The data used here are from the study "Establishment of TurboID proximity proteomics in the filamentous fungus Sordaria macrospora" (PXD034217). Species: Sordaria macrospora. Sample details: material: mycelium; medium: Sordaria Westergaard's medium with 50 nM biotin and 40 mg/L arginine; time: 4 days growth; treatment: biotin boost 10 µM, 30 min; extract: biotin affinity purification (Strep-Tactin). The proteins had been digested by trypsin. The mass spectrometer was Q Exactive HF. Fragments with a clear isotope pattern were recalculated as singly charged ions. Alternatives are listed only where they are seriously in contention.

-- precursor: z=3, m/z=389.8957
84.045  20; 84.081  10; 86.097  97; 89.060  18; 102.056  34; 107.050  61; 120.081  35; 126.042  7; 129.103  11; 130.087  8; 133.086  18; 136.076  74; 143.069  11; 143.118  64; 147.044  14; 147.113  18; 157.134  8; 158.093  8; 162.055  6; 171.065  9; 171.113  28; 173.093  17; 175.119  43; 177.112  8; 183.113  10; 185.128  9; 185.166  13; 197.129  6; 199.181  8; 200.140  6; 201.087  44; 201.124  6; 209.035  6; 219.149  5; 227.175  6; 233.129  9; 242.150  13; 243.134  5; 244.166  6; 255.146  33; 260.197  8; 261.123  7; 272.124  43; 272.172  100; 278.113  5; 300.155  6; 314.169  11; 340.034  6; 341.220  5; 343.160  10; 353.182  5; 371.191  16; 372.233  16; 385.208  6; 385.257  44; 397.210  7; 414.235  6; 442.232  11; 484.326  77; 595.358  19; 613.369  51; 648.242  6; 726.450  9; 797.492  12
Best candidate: AVAEALEVIPR (secure, 99%)
Formula: C52H90N14O16
Error: -0.6 ppm
Share of listed intensity explained: 65%
Cleavages seen: 9 of 10
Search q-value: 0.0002
From protein: T-complex protein 1 subunit gamma (SMACR_02519, A0A8S8ZL63)
Residues: 439-449
Protein's organism: Sordaria macrospora
Measured neutral mass: 1166.665 Da
Assignments:
84.045  20 (imm. E-H2O); 84.081  10 (unassigned); 86.097  97 (imm. L/I); 89.060  18 (unassigned); 102.056  34 (imm. E); 107.050  61 (unassigned); 120.081  35 (unassigned); 126.042  7 (unassigned); 129.103  11 (unassigned); 130.087  8 (unassigned); 133.086  18 (unassigned); 136.076  74 (unassigned); 143.069  11 (unassigned); 143.118  64 (a2+); 147.044  14 (unassigned); 147.113  18 (unassigned); 157.134  8 (internal AL-CO); 158.093  8 (y1-NH3+); 162.055  6 (unassigned); 171.065  9 (unassigned); 171.113  28 (b2+); 173.093  17 (internal AE-CO); 175.119  43 (y1+); 177.112  8 (unassigned); 183.113  10 (unassigned); 185.128  9 (internal AL); 185.166  13 (unassigned); 197.129  6 (unassigned); 199.181  8 (unassigned); 200.140  6 (unassigned); 201.087  44 (internal AE); 201.124  6 (unassigned); 209.035  6 (unassigned); 219.149  5 (unassigned); 227.175  6 (unassigned); 233.129  9 (unassigned); 242.150  13 (b3+); 243.134  5 (internal LE); 244.166  6 (unassigned); 255.146  33 (y2-NH3+); 260.197  8 (unassigned); 261.123  7 (unassigned); 272.124  43 (internal AEA); 272.172  100 (y2+); 278.113  5 (unassigned); 300.155  6 (internal VAE); 314.169  11 (internal EAL); 340.034  6 (unassigned); 341.220  5 (unassigned); 343.160  10 (unassigned); 353.182  5 (b4-H2O+); 371.191  16 (b4+); 372.233  16 (unassigned); 385.208  6 (internal AEAL); 385.257  44 (y3+); 397.210  7 (unassigned); 414.235  6 (a5+); 442.232  11 (b5+); 484.326  77 (y4+); 595.358  19 (y5-H2O+); 613.369  51 (y5+); 648.242  6 (unassigned); 726.450  9 (y6+); 797.492  12 (y7+)